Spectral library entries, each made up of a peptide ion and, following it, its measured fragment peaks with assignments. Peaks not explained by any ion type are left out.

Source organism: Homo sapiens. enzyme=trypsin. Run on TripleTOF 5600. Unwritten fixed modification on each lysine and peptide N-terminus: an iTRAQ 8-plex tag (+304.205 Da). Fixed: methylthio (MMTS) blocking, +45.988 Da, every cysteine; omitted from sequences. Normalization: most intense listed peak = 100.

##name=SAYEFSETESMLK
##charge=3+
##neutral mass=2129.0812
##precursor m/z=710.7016
Mass I Ion
136.0768 10 imm(Y)
207.1139 5 int. AY-28
235.1065 5 int. AY
300.1193 29 int. SET-18
305.2140 9 intact tag
318.1315 9 int. SET
392.2420 10 b_1
435.2874 6 a_2
445.2746 9 b_2-18
451.3181 100 y_1
463.2808 37 b_2
564.4039 78 y_2
598.3513 14 a_3
626.3423 33 b_3
695.4467 20 y_3
755.3886 69 b_4
782.4759 39 y_4
902.4579 30 b_5
989.4797 14 b_6
1201.5667 5 b_8-18
Chance of being right: 0.99

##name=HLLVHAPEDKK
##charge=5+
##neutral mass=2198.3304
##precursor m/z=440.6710
Mass I Ion
110.0733 100 imm(H)
221.6377 8 b_1(2+)
278.1832 14 b_2(2+)
305.2118 9 intact tag
384.2561 5 b_4(2+)
414.2735 12 a_1
451.3160 15 y_1
452.7888 4 b_5(2+)
499.8249 4 y_3(2+)
555.3595 17 b_2
564.3422 7 y_4(2+)
612.8716 5 y_5(2+)
668.4315 15 b_3
767.5029 12 b_4
Chance of being right: 0.99

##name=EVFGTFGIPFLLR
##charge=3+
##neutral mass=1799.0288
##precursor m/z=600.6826
Mass I Ion
158.0898 4 y_1-17
175.1192 17 y_1
217.1347 16 int. PF-28
245.1282 18 int. PF
261.1604 3 int. FL
271.1809 5 y_2-17
288.2010 3 y_2
306.1468 3 int. FGT
323.2112 6 y_5(2+)
358.2137 14 int. IPF
401.2911 8 y_3
406.2571 2 a_1
434.2521 41 b_1
505.3202 5 a_2
533.3206 31 b_2
548.3578 21 y_4
628.3757 5 y_5-17
645.4089 100 y_5
680.3920 12 b_3
737.4174 7 b_4
758.4948 4 y_6
810.4686 2 a_5
815.5134 30 y_7
820.4427 15 b_5-18
838.4680 6 b_5
962.5784 8 y_8
985.5213 1 b_6
1024.5592 3 b_7-18
1042.5454 13 b_7
1120.6503 2 y_10
Chance of being right: 0.99

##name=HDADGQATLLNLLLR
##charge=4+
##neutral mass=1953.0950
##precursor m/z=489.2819
Mass I Ion
110.0723 100 imm(H)
175.1198 57 y_1
271.1791 20 y_2-17
279.1515 24 b_2(2+)
372.1846 33 b_4(2+)
401.2875 51 y_3
414.2813 22 a_1
442.2698 38 b_1
464.7286 56 b_6(2+)
500.2357 35 b_7(2+)
514.3691 31 y_4
541.7679 39 b_8-18(2+)
628.3281 14 b_3
628.4160 98 y_5
741.4981 41 y_6
743.3512 37 b_4
800.3788 33 b_5
837.5555 6 y_7-17
854.5731 29 y_7
1082.5371 6 b_8-18
Chance of being right: 0.99

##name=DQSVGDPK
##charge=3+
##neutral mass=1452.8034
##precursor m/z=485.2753
Mass I Ion
305.2128 21 intact tag
420.2387 88 b_1
451.3196 82 y_1
548.3051 22 b_2
548.3658 100 y_2
617.3282 75 b_3-18
720.4227 6 y_4
906.4310 9 b_6
Chance of being right: 0.95

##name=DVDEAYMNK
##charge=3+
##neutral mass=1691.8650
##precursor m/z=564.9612
Mass I Ion
102.0558 5 imm(E)
104.0535 10 imm(M)
136.0763 100 imm(Y)
235.1076 1 int. AY
245.0779 7 int. DE
246.0896 2 int. MN
267.1170 10 int. YM-28
295.1134 2 int. YM
305.2124 8 intact tag
420.2380 52 b_1
451.3182 27 y_1
491.3133 4 a_2
519.3066 19 b_2
548.3334 11 y_2-17
616.3207 2 b_3-18
634.3344 52 b_3
679.3763 4 y_3-17
696.4005 19 y_3
735.3823 6 a_4
763.3779 51 b_4
806.4222 7 a_5
834.4139 54 b_5
859.4664 6 y_4
969.4812 4 a_6
997.4732 18 b_6
Chance of being right: 0.99